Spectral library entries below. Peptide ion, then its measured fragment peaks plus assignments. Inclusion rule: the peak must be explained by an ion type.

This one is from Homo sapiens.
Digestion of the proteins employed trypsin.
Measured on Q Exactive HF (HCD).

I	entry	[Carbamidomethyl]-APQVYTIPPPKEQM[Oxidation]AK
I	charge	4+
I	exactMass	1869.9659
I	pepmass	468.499
m/z int assignment
129.066 19 b1
129.102 43 y1-H2O
130.086 18 y1-NH3
136.076 43 Y immonium
147.113 23 y1
198.123 10 a2
201.123 9 y2-NH3
226.119 49 b2
325.186 25 PQV internal
354.176 29 b3
412.222 14 y14(4+)
424.220 30 y7(2+)
440.748 50 y8-CH4SO(2+)
453.246 59 b4
472.747 100 y8(2+)
489.275 24 y9-CH4SO(2+)
521.274 66 y9(2+)
588.315 10 a5
616.307 17 b5
622.290 12 y5
686.383 10 y6-CH4SO
699.346 31 b6-H2O
717.357 13 b6
783.434 38 y7-CH4SO
847.436 46 y7
880.491 15 y8-CH4SO
944.494 16 y8
Assignment confidence: 0.85